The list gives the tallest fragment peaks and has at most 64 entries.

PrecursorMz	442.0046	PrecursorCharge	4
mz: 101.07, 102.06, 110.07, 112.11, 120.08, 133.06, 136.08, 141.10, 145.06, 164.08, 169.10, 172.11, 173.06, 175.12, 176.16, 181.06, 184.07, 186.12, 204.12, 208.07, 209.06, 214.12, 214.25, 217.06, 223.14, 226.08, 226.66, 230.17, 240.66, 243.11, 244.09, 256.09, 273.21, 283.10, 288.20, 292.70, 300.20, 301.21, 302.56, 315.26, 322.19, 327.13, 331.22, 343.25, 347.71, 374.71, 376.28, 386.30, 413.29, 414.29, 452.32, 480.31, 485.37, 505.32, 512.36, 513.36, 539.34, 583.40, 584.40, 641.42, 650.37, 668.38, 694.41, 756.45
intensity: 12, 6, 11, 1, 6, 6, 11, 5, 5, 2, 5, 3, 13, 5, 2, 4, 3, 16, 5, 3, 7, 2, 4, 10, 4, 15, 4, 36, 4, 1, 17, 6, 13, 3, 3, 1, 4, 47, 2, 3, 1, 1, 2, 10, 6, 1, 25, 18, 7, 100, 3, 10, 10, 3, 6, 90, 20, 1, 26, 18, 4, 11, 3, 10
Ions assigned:
imm Q 101.07
imm E 102.06
imm Y 136.08
GD-28 internal 145.06
GD internal 173.06
NV-28 internal 186.12
NV internal 214.12
tag ion 230.17
QN internal 243.11
DQ internal 244.09
a1 273.21
b1 301.21
y1 376.28
a2 386.30
b2 414.29
a3 485.37
b3 513.36
y2 539.34
b4 584.40
b5 641.42
y3-18 650.37
y3 668.38
b6 756.45
Peptide: [TMT6plex]-AIVAGDQNVEYK[TMT6plex] [99%]
PTMs: a TMT 6/10/11-plex tag on the N-terminus and a TMT 6/10/11-plex tag on K12 | Precursor error: +3.9 ppm | Intensity explained: 73% | Bond coverage: 9 of 11 | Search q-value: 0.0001 | Observed mass: 1763.989 Da | Order taken from the database: Q7-V9

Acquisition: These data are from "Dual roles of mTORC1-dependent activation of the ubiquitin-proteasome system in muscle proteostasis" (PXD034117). Source species: Mus musculus. Cleavage enzyme: trypsin. Spectra were acquired on Q Exactive HF.